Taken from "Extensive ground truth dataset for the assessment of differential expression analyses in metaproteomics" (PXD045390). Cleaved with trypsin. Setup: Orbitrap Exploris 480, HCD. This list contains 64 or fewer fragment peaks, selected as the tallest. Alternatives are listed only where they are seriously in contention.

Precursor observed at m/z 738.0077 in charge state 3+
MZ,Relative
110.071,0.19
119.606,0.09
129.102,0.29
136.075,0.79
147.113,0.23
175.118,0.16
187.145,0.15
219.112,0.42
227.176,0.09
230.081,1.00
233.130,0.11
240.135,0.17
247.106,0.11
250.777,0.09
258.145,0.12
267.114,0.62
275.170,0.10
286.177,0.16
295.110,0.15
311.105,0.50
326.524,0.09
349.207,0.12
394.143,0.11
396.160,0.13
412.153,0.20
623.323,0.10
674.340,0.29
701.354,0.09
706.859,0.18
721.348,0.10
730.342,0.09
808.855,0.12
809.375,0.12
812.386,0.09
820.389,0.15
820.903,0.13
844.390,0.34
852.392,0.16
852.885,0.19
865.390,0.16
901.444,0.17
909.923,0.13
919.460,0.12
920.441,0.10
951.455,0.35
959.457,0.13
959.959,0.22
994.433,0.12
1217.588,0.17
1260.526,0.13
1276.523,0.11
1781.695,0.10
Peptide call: YM(ox)TIAVEKHEEGPSAM(ox)MQK
Match confidence: 50%
Lower-ranked matches: YM(ox)TIAVEKHEEGPSAMM(ox)QK, 40%
Precursor neutral mass: 2211.001 Da
Explained peaks for the leading candidate: 110.071 = immonium H, 129.102 = y1-H2O, 136.075 = immonium Y, 147.113 = y1, 247.106 = b2-CH4SO, 258.145 = y2-NH3, 275.170 = y2, 286.177 = internal TIA, 311.105 = b2, 394.143 = b3-H2O, 412.153 = b3, 812.386 = y15-CH4SO(2+), 844.390 = y15(2+), 865.390 = y8, 919.460 = y17-CH4SO(2+), 951.455 = y17(2+), 994.433 = y9, 1260.526 = y11